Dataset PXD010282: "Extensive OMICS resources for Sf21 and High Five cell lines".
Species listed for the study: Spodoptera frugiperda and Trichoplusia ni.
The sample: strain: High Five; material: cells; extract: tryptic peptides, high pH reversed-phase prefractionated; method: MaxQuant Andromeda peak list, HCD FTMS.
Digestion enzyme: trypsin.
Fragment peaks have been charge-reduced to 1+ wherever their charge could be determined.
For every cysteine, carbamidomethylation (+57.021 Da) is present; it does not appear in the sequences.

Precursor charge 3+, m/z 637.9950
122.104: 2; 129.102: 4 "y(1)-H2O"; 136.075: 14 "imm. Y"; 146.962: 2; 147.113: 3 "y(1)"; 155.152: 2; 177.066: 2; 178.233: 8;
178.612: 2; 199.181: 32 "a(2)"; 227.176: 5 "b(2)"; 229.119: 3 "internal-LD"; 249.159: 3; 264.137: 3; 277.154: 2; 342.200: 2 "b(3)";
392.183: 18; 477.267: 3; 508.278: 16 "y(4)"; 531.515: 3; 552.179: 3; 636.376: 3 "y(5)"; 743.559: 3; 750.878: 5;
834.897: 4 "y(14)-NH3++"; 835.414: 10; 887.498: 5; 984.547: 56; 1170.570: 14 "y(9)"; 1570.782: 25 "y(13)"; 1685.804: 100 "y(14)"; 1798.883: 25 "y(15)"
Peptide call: LLDASNKFEEEKPTYK
Estimated confidence: 0.90
Formula: C86H134N20O29; Calculated mass: 1910.9626 Da; Error: +0.3 ppm; Backbone bonds with an ion: 7 of 15; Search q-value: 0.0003; Protein: Dystrophin-like (LOC113506467, A0A7E5WY61); Position in protein: 1051-1066; Taxon: Trichoplusia ni; Neutral mass: 1910.963 Da; Residues the ladder does not order: A4-K7, F8-E11, P13-Y15